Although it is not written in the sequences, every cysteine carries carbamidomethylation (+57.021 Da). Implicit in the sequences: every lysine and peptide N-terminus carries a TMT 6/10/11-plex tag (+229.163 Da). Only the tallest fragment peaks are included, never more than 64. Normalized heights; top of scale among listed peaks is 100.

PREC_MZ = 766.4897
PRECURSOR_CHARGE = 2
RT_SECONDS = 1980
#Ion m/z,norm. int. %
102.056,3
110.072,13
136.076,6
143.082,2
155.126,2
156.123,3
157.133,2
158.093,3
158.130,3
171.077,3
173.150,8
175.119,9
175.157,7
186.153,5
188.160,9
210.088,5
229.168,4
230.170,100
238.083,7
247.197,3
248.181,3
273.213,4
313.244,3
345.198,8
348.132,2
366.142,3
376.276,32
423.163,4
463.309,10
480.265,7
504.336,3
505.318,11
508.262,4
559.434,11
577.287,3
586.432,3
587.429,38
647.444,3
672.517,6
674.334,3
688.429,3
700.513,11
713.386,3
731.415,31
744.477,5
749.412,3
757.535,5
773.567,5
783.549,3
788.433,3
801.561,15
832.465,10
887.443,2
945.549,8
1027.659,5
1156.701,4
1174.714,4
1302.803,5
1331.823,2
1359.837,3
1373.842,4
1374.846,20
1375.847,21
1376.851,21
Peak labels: 230.170 [whole tag] | 587.429 [b1] | 376.276 [y1] | 731.415 [y4] | 801.561 [b3] | 559.434 [a1] | 700.513 [b2] | 505.318 [y2] | 832.465 [y5] | 945.549 [y6] | 672.517 [a2] | 1027.659 [b5] | 773.567 [a3] | 1156.701 [b6] | 783.549 [b3-H2O] | 102.056 [immonium E]
ID: KITPEEK
Reliability: 99%
PTMs: only the fixed ones | Precursor error: +3.8 ppm | Bonds covered: 5 of 6 | Order taken from the database: P4-E5

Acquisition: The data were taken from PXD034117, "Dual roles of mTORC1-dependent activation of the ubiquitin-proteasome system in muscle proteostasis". Derived from Mus musculus. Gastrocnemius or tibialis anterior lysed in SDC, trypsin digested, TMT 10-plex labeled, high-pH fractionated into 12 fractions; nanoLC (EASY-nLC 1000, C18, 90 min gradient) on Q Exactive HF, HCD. The sample: material: skeletal muscle. The sample was digested using trypsin. Measurements were performed with Q Exactive HF as the instrument.